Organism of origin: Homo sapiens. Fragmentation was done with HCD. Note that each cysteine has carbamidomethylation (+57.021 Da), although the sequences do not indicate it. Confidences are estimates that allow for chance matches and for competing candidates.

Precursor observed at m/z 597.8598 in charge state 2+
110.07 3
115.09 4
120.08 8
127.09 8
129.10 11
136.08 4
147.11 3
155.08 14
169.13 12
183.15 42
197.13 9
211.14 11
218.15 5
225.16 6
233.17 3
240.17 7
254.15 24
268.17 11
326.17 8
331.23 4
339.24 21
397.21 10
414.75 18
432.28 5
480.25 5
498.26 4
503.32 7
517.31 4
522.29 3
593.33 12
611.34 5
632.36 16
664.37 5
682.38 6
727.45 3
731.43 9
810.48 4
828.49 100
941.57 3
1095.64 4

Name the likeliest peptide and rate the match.
VGPLPVEATLAK
Certainty: 99%
Competing matches: none in contention

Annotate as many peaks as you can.
127.09 internal GP-CO; 129.10 a2; 147.11 y1; 155.08 internal GP; 169.13 internal PV-CO; 183.15 internal PL-CO; 197.13 internal PV; 211.14 internal PL; 218.15 y2; 254.15 b3; 268.17 internal GPL; 326.17 internal PVE; 331.23 y3; 397.21 internal PVEA; 414.75 y8++; 432.28 y4; 498.26 internal PVEAT; 503.32 y5; 611.34 internal PVEATL; 632.36 y6; 731.43 y7; 810.48 y8-H2O; 828.49 y8; 941.57 y9; 1095.64 y11

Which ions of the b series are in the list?
b3.